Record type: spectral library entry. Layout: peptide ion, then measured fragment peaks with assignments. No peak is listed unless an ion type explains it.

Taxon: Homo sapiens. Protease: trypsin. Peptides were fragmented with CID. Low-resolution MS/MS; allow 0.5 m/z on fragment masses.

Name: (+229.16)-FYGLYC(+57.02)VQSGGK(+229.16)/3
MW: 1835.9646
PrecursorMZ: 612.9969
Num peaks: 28
376.3 11 y1
402.7 3 y6^2
433.3 31 y2
434.3 5 y2 13C
482.8 2 y7^2
490.3 60 y3
491.3 10 y3 13C
517.3 18 b6^2
564.3 3 y8^2
566.9 35 b7^2
577.3 36 y4
578.3 8 y4 13C
631.0 10 b8^2
665.5 33 b9-H2O^2
674.5 100 b9^2
687.3 7 y5-H2O
694.1 32 b10-H2O^2
705.3 12 y5
706.3 5 y5 13C
710.3 7 b4
711.4 3 b4 13C
731.2 9 b11^2 or y11^2
873.4 10 b5
874.5 4 b5 13C
1033.4 9 b6
1034.4 6 b6 13C
1132.6 8 b7
1133.6 5 b7 13C
Assignment confidence: 99%

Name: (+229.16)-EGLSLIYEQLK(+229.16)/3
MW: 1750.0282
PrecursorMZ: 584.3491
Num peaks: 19
365.1 2 b5^2
376.3 70 y1
377.3 11 y1 13C
421.8 8 b6^2
455.4 7 y5^2
489.3 19 y2
490.3 6 y2 13C
529.2 4 b3
568.0 17 b8^2
617.3 7 y3
618.3 2 y3 13C
632.1 27 b9^2
688.5 100 b10^2
746.3 3 y4
747.5 1 y4 13C
842.5 20 b6
843.5 8 b6 13C
1005.5 5 b7
1006.5 1 b7 13C
Assignment confidence: 99%

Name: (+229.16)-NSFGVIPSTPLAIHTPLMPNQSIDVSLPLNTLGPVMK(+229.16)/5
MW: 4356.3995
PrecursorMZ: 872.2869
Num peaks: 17
352.5 27 y4^2
376.3 20 y1
377.3 5 y1 13C
507.3 33 y2
508.4 7 y2 13C
606.4 7 y3
650.3 100 y10^2
703.4 46 y4
704.3 21 y4 13C
734.4 19 b5
735.4 9 b5 13C
750.3 29 y12^2
760.4 70 y5
761.4 35 y5 13C
847.5 42 b6
848.5 19 b6 13C
988.1 24 b17^2
Assignment confidence: 99%

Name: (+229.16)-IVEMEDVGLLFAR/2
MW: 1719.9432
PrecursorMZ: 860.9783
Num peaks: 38
315.2 11 a1
343.2 19 b1
376.2 5 y3-NH3
393.2 3 y3
442.3 13 b2
443.2 3 b2 13C
543.4 4 a3
571.3 27 b3
572.5 5 b3 13C
619.4 3 y5
676.4 13 y6
702.3 9 b4
703.4 4 b4 13C
775.4 100 y7
776.5 29 y7 13C
831.3 19 b5
832.4 3 b5 13C
852.1 12 precursor-H2O^2
890.6 20 y8
946.5 84 b6
947.6 22 b6 13C
1019.5 10 y9
1020.5 3 y9 13C
1045.3 10 b7
1102.8 23 b8
1150.7 21 y10
1151.7 9 y10 13C
1215.8 12 b9
1216.6 5 b9 13C
1261.6 5 y11-H2O
1279.7 20 y11
1280.8 10 y11 13C
1328.8 9 b10
1329.7 5 b10 13C
1378.8 44 y12
1379.8 20 y12 13C
1476.0 3 b11
1546.9 5 b12
Assignment confidence: 99%

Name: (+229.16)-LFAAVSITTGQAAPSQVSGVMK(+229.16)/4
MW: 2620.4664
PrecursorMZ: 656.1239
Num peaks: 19
376.3 26 y1
377.3 5 y1 13C
507.4 49 y2
508.4 12 y2 13C
581.6 31 y9^2
606.3 4 y3
617.2 54 y10^2
632.5 3 b4
663.4 7 y4
664.4 3 y4 13C
695.8 100 b12^2
731.3 52 b5 or b13^2
745.2 17 y13^2
750.2 14 y5
751.4 2 y5 13C
818.3 2 b6
819.4 2 b6 13C
931.5 6 b7
932.6 2 b7 13C
Assignment confidence: 99%